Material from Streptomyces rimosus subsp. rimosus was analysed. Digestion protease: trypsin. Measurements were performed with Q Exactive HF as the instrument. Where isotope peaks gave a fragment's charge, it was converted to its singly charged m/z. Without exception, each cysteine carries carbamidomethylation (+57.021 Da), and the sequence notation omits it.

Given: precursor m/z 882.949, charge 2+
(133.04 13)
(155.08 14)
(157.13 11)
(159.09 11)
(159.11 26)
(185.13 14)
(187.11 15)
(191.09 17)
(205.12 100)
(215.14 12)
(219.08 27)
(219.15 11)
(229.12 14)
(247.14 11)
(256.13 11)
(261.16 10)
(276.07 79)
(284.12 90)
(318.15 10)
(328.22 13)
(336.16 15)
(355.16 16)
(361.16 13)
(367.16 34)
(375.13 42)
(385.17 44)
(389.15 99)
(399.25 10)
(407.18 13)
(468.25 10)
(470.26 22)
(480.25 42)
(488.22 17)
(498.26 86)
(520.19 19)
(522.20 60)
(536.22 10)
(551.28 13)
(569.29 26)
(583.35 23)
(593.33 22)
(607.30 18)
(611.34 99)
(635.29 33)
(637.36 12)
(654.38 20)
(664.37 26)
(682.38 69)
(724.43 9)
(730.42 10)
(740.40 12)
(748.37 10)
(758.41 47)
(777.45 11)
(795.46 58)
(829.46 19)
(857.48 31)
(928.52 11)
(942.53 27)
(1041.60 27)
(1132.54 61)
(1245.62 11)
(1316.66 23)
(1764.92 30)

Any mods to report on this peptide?
None to report.

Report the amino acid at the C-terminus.
It is valine (V).

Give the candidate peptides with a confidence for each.
IAPGETLIFVCDLMSV
Conf.: 99%

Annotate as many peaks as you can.
205.12 y2
336.16 y3
185.13 b2
468.25 b5
569.29 b6
682.38 b7
795.46 b8
942.53 b9
1041.60 b10
1316.66 b12
187.11 y2-H2O
318.15 y3-H2O
551.28 b6-H2O
664.37 b7-H2O
777.45 b8-H2O
157.13 a2
654.38 a7
284.12 internal-PGE
328.22 internal-TLI
355.16 internal-APGE
375.13 internal-VCD
385.17 internal-PGET
389.15 internal-CDL
407.18 internal-FVC
488.22 internal-VCDL
498.26 internal-PGETL
520.19 internal-CDLM
522.20 internal-FVCD
611.34 internal-PGETLI
133.04 imm C(cam)

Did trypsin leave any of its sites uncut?
It has none.

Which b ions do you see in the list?
b2, b5, b6, b7, b8, b9, b10 and b12.